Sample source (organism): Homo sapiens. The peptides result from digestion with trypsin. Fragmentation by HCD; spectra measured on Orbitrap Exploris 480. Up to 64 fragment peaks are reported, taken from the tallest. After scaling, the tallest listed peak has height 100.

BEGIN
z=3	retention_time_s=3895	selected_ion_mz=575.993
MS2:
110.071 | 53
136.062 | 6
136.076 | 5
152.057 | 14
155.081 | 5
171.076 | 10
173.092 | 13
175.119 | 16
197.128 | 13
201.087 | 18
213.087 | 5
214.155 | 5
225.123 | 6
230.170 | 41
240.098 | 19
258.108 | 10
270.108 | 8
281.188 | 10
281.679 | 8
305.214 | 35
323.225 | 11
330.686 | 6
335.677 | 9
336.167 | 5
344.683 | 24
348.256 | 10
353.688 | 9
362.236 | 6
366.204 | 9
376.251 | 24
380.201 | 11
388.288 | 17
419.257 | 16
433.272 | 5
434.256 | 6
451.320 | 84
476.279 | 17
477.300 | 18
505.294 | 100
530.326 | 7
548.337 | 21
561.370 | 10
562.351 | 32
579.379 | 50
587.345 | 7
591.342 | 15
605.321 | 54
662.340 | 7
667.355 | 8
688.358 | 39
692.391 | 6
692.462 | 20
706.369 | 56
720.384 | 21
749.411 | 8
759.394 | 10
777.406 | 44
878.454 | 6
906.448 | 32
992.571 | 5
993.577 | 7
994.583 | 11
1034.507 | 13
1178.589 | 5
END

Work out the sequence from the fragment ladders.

Precursor m/z 575.993 at 3+ works out to 1724.957 Da neutral mass.

Stepping through the y ions from the C-terminus, beginning from water plus a proton (19.018):
y1 451.320: +432.302 = K(+304.21)
y2 579.379: +128.059 = Q
y3 692.462: +113.083 = L/I
Step from the last y ion to MH+: 1033.50 = a gap of unknown composition

Reading from the N-terminal end, the b series starts at a proton (1.007):
b1 419.257: +418.250 = N with the terminal +304.21
b2 476.279: +57.022 = G
b3 605.321: +129.042 = E
b4 706.369: +101.048 = T
b5 777.406: +71.037 = A
b6 906.448: +129.042 = E
b7 1034.507: +128.059 = Q
Delta (MH+ - H2O - last b): 673.45 = a gap of unknown composition

The peptide in the match is [TMTpro]-NGETAEQLQK[TMTpro], at 1724.955 Da by calculation. The masses do not tell L from I, so that choice is not read from the ladders.

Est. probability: 99%
Fragment assignments:
451.320  y1
706.369  b4
605.321  b3
579.379  y2
777.406  b5
688.358  b4-H2O
305.214  cleaved tag
906.448  b6
562.351  y2-NH3
692.462  y3
240.098  internal EQ-H2O
201.087  internal AE
476.279  b2
419.257  b1
173.092  internal TA
1034.507  b7
759.394  b5-H2O
258.108  internal EQ
561.370  y2-H2O
281.679  y2-NH3 2+
749.411  a5
878.454  a6
155.081  internal TA-H2O